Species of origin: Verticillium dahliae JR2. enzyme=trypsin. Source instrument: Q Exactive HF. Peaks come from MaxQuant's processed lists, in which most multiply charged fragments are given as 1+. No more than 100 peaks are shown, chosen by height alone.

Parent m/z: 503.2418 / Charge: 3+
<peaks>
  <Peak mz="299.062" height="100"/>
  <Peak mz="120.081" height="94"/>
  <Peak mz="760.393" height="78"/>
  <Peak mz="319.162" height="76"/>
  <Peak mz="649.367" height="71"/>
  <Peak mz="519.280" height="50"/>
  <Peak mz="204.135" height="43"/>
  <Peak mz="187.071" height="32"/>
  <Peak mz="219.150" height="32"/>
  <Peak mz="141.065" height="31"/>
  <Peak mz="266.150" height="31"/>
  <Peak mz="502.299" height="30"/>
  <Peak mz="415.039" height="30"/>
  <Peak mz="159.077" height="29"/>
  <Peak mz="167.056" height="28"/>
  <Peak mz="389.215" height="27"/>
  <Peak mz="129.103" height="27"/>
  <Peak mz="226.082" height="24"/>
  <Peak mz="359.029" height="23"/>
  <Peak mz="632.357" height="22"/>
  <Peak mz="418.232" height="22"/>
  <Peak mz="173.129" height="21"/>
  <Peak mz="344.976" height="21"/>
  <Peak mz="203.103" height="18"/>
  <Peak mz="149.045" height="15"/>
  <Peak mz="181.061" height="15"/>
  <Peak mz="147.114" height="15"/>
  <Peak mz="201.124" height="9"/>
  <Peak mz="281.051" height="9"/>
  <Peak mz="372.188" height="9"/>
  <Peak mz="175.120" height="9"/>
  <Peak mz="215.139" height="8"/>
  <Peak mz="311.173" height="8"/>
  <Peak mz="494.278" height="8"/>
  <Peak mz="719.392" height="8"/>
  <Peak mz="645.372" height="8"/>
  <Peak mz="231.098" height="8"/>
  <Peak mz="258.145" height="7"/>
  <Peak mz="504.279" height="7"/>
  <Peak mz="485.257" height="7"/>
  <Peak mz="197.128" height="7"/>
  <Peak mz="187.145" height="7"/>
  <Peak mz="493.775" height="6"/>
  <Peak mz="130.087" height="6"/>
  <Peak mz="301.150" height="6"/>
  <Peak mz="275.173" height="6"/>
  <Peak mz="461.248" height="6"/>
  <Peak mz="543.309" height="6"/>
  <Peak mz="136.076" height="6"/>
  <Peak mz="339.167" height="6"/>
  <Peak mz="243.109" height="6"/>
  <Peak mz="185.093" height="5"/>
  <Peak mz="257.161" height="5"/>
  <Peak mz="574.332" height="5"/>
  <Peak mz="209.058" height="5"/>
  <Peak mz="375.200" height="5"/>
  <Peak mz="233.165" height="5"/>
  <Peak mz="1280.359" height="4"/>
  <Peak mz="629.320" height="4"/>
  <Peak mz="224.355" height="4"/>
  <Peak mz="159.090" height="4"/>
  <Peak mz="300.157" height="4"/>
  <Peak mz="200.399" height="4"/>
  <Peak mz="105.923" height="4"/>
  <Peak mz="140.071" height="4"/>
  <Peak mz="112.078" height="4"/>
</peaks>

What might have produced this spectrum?
GEITEDGSSLTVN[Deamidated]GK (confidence 0.99)

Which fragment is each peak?
147.114  y1
204.135  y2
319.162  y3
418.232  y4
519.280  y5
632.357  y6
719.392  y7
187.071  b2
300.157  b3
129.103  y1-H2O
130.087  y1-NH3
301.150  y3-H2O
159.077  a2

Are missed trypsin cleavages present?
None were missed.

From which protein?
Glyceraldehyde-3-phosphate dehydrogenase (BJF96_g223, A0A2J8EG89), residues 58 to 72 (shared; other genes: 6).